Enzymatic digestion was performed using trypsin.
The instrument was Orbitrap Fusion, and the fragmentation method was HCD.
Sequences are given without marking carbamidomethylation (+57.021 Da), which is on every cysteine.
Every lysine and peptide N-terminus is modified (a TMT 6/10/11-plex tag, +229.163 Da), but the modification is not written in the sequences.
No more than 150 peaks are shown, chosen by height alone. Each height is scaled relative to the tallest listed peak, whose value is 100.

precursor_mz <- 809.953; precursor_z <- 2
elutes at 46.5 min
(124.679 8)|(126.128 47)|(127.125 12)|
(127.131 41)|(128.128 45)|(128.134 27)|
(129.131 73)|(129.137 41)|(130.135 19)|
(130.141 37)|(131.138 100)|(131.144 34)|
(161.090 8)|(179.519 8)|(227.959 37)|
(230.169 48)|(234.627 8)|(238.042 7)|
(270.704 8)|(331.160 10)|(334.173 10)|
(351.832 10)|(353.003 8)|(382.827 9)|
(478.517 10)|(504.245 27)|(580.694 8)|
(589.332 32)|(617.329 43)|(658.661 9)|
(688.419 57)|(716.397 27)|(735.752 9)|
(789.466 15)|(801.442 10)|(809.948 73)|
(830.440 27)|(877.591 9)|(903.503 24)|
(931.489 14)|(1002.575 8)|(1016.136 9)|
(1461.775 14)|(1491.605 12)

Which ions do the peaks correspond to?
688.419 [y4+], 789.466 [y5+ +T], 903.503 [y6+ +N], 1002.575 [y7+ +V], 504.245 [b2+ +CN], 617.329 [b3+ +I], 716.397 [b4+ +V], 830.440 [b5+ +N], 931.489 [b6+ +T], 589.332 [a3+], 801.442 [parent-NH3++], 809.948 [parent++], 230.169 [intact tag], 126.128 [reporter], 127.125 [reporter], 127.131 [reporter], 128.128 [reporter], 128.134 [reporter], 129.131 [reporter], 129.137 [reporter], 130.135 [reporter], 130.141 [reporter], 131.138 [reporter], 131.144 [reporter]

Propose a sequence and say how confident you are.
CNIVNTPTNK
Probability correct: 99%